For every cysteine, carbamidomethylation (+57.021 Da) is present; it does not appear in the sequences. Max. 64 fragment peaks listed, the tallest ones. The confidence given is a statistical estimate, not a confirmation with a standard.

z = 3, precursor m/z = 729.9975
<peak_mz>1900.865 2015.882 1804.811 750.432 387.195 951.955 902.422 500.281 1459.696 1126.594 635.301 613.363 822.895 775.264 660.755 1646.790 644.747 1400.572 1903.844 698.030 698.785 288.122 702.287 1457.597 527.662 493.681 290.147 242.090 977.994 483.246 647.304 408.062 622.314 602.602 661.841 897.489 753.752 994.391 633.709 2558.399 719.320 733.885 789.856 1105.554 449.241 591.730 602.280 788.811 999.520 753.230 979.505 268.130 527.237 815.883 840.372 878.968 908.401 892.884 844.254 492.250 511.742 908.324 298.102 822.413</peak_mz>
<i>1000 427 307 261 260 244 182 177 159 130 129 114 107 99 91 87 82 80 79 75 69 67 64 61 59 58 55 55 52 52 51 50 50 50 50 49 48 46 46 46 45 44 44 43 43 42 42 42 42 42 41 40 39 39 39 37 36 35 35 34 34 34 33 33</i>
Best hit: TADPCCYGHTQFHLIPDR
Confidence in the match: 99%
Also possible: none
Mods: only the fixed ones
Formula: C94H138N28O29S2
Theoretical neutral mass: 2186.9626 Da
Precursor mass error: +3.7 ppm
Share of listed intensity explained: 47%
Organism: Mus musculus
Measured neutral mass: 2186.971 Da
Order not shown by the fragments: T1-A2, C5-H9, T10-Q11, D17-R18
Ion assignments: 288.122 [b3]; 290.147 [y2]; 387.195 [y3]; 500.281 [y4]; 613.363 [y5]; 750.432 [y6]; 775.264 [PCCYGH internal]; 892.884 [b15-NH3²⁺]; 897.489 [y7]; 902.422 [y14²⁺]; 1126.594 [y9]; 1900.865 [y15]; 2015.882 [y16]

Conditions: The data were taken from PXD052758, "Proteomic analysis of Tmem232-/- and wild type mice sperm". Sample organism: Mus musculus. Sample conditions: material: sperm from caudal epididymis; time: 8 weeks old; multiplexed genotypes: Tmem232 knockout and wild type. Protease: trypsin. MS used: timsTOF Pro. Note that fragments of known charge are reported as if singly charged.